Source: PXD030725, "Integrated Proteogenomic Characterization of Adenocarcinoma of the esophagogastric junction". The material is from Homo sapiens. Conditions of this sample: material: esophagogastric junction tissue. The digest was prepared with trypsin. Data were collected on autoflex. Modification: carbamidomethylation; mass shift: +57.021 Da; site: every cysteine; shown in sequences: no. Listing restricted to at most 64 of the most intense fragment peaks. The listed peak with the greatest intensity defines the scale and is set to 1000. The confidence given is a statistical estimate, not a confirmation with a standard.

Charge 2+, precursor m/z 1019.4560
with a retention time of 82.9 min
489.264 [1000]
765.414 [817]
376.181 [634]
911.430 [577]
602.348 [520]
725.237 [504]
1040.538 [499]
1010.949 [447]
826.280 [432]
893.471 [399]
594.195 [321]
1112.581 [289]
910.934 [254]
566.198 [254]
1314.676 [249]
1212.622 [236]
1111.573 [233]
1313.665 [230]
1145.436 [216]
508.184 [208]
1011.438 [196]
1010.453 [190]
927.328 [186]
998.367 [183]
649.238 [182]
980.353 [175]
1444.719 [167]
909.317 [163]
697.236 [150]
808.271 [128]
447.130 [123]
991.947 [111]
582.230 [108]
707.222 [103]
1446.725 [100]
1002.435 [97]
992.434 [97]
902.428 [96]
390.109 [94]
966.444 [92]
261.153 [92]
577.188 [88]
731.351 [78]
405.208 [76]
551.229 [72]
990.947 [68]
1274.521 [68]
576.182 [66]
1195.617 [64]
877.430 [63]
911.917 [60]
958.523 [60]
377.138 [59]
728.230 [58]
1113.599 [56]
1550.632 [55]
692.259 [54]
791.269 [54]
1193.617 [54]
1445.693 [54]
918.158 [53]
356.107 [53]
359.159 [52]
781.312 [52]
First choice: GCN[Deamidated]GGFMTTAFQYIIDNK
Confidence: 95%
Lower-ranked matches: n/a
Modifications: deamidation on N3
Chemical formula: C89H132N22O29S2
Calculated mass: 2036.8972 Da
Matched intensity: 76%
Backbone bonds with an ion: 15 of 17
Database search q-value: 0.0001
Species: Homo sapiens
Measured neutral mass: 2036.897 Da
Peak annotations:
- 489.264: y4
- 765.414: y6
- 376.181: y3
- 602.348: y5
- 725.237: b7
- 1040.538: y8
- 1010.949: precursor-NH3++
- 826.280: b8
- 893.471: y7
- 594.195: b6
- 1112.581: y9 isotope
- 910.934: y16++
- 566.198: a6
- 1314.676: y11 isotope
- 1212.622: y10
- 1111.573: y9
- 1313.665: y11
- 1145.436: b11
- 1010.453: precursor-H2O++
- 927.328: b9
- 998.367: b10
- 980.353: b10-H2O
- 1444.719: y12
- 909.317: b9-H2O
- 697.236: a7
- 808.271: b8-H2O
- 447.130: b5
- 707.222: b7-H2O
- 902.428: y16-NH3++
- 390.109: b4
- 261.153: y2
- 990.947: y17++
- 576.182: b6-H2O
- 359.159: y3-NH3